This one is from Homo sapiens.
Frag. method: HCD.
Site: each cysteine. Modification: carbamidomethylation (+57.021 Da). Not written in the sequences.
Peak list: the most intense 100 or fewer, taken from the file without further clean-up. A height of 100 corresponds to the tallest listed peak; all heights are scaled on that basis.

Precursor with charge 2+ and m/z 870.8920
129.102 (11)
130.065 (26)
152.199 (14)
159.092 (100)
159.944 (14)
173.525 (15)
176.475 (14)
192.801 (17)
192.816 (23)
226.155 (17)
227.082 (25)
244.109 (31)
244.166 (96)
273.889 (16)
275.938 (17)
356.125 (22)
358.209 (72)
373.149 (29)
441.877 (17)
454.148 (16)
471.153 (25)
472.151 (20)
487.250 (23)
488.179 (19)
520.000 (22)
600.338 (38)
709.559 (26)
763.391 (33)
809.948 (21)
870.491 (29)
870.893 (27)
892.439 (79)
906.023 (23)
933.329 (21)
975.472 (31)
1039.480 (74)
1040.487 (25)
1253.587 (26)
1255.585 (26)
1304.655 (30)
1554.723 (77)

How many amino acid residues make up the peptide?
Residue count: 14.

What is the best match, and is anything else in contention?
WGEDTLM(ox)EYLENPK (0.99)

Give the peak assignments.
159.092: Imm-W, 244.166: y2, 892.439: y7, 1554.723: y13, 1039.480: y8, 358.209: y3, 600.338: y5, 763.391: y6, 244.109: b2, 373.149: b3, 870.893: prec++, 1040.487: y8 M+1, 487.250: y4, 488.179: b4, 226.155: y2-H2O, 129.102: y1-H2O

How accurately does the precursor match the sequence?
The m/z calculates to 870.8929, so the error is -1.0 ppm.